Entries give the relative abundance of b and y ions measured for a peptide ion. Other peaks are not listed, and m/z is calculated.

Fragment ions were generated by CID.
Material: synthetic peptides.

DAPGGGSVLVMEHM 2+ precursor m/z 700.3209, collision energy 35
284.124 (I=0.13)[b3] 287.117 (I=0.68)[y2]
341.146 (I=0.26)[b4] 398.167 (I=0.86)[b5]
416.160 (I=0.71)[y3] 455.188 (I=0.55)[b6]
473.230 (I=0.04)[y8(2+)] 530.252 (I=0.07)[y10(2+)]
542.221 (I=0.71)[b7] 547.200 (I=7.50)[y4]
607.289 (I=100.00)[y12(2+)] 625.795 (I=1.27)[b13(2+)]
641.289 (I=1.40)[b8] 642.807 (I=1.30)[y13(2+)]
646.269 (I=3.23)[y5] 754.373 (I=1.84)[b9]
759.353 (I=3.82)[y6] 853.441 (I=4.44)[b10]
858.421 (I=1.37)[y7] 945.453 (I=1.30)[y8]
984.482 (I=0.74)[b11] 1002.475 (I=1.45)[y9]
1059.496 (I=1.24)[y10] 1113.525 (I=0.56)[b12]
1116.518 (I=1.09)[y11] 1213.570 (I=0.88)[y12]
1250.583 (I=0.06)[b13]

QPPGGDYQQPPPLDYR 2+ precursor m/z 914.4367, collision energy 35
323.171 (I=0.06)[b3] 338.182 (I=7.84)[y2]
380.193 (I=0.02)[b4] 437.214 (I=0.03)[b5]
453.209 (I=2.71)[y3] 493.259 (I=0.06)[y8(2+)]
552.241 (I=0.16)[b6] 557.288 (I=0.35)[y9(2+)]
566.293 (I=0.40)[y4] 663.346 (I=2.58)[y5]
696.333 (I=0.11)[y11(2+)] 715.305 (I=1.43)[b7]
724.844 (I=0.33)[y12(2+)] 753.355 (I=0.07)[y13(2+)]
760.399 (I=9.28)[y6] 801.881 (I=15.75)[y14(2+)]
843.363 (I=1.88)[b8] 850.407 (I=2.58)[y15(2+)]
857.452 (I=100.00)[y7] 971.422 (I=3.93)[b9]
985.510 (I=6.60)[y8] 1068.474 (I=0.69)[b10]
1113.569 (I=2.56)[y9] 1165.527 (I=0.35)[b11]
1276.632 (I=3.92)[y10] 1375.664 (I=0.36)[b13]
1391.659 (I=0.33)[y11] 1448.680 (I=0.18)[y12]
1490.691 (I=2.35)[b14] 1505.702 (I=0.18)[y13]
1602.755 (I=3.13)[y14] 1653.754 (I=0.14)[b15]

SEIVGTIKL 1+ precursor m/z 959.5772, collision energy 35
330.166 (I=11.77)[b3] 373.281 (I=14.76)[y3]
429.234 (I=24.02)[b4] 474.329 (I=13.83)[y4]
486.256 (I=10.82)[b5] 531.350 (I=22.00)[y5]
587.304 (I=23.12)[b6] 630.419 (I=19.95)[y6]
700.388 (I=26.20)[b7] 743.503 (I=39.70)[y7]
828.483 (I=100.00)[b8] 872.545 (I=4.42)[y8]